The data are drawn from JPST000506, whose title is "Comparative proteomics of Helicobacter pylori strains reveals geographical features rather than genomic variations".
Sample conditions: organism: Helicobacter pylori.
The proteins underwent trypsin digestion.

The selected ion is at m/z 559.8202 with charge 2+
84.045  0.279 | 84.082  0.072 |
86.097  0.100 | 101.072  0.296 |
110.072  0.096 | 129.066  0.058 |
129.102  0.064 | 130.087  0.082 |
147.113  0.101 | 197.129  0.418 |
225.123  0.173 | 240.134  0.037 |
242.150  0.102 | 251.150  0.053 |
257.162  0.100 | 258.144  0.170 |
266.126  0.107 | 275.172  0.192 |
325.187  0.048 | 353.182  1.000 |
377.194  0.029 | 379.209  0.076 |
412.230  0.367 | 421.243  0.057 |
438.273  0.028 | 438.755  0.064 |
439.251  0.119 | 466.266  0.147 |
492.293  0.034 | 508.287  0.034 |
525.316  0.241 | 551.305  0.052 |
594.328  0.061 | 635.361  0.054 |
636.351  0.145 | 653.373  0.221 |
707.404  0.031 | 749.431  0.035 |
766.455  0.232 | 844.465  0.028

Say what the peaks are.
353.182 [b3] | 197.129 [a2] | 412.230 [y3] | 101.072 [Imm-Q] | 84.045 [a1] | 525.316 [y4] | 766.455 [y6] | 653.373 [y5] | 275.172 [y2] | 225.123 [b2] | 258.144 [y2-NH3] | 466.266 [b4] | 636.351 [y5-NH3] | 439.251 [y7-NH3++] | 266.126 [HQ internal] | 242.150 [LQ internal] | 147.113 [y1] | 86.097 [Imm-L/I] | 257.162 [y2-H2O] | 110.072 [Imm-H] | 130.087 [y1-NH3] | 379.209 [QIH internal] | 84.082 [Imm-K-NH3] | 129.102 [y1-H2O] | 594.328 [b5] | 251.150 [IH internal] | 551.305 [parent-NH3++] | 325.187 [a3] | 749.431 [y6-NH3] | 508.287 [y4-NH3] | 492.293 [LQIH internal] | 707.404 [b6] | 844.465 [b7] | 438.273 [a4]

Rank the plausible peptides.
[-17.0265]-QLQLQIHQK (prob. 0.99)

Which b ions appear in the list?
b2, b3, b4, b5, b6 and b7.